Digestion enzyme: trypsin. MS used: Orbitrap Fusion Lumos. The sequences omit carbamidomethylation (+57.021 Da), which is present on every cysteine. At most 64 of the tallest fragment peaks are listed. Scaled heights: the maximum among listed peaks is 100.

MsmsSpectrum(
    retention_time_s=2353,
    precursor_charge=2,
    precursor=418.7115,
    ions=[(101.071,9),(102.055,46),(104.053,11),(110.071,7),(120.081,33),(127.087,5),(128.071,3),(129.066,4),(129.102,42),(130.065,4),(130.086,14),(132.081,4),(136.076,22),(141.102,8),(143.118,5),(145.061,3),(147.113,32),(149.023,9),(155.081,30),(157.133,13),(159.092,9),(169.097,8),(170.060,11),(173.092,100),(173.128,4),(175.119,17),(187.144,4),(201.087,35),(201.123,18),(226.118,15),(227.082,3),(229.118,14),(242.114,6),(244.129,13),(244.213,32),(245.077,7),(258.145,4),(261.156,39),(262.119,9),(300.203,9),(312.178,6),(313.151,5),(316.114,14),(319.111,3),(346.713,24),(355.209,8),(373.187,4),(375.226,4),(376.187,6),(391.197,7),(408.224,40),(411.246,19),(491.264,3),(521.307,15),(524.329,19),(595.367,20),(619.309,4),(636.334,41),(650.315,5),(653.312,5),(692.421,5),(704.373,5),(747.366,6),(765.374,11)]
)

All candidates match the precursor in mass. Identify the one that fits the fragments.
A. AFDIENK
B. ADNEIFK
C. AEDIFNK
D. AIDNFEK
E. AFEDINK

Selected: C, AEDIFNK.

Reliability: 0.99
What each peak is: 102.055 Imm-E; 120.081 Imm-F; 129.102 y1-H2O; 130.086 y1-NH3; 147.113 y1; 173.092 a2; 201.087 b2; 201.123 internal DI-CO; 229.118 internal DI; 244.129 y2-NH3; 245.077 internal ED; 261.156 y2; 262.119 internal FN; 316.114 b3; 376.187 internal DIF; 391.197 y3-NH3; 408.224 y3; 521.307 y4; 619.309 y5-NH3; 636.334 y5; 747.366 y6-H2O; 765.374 y6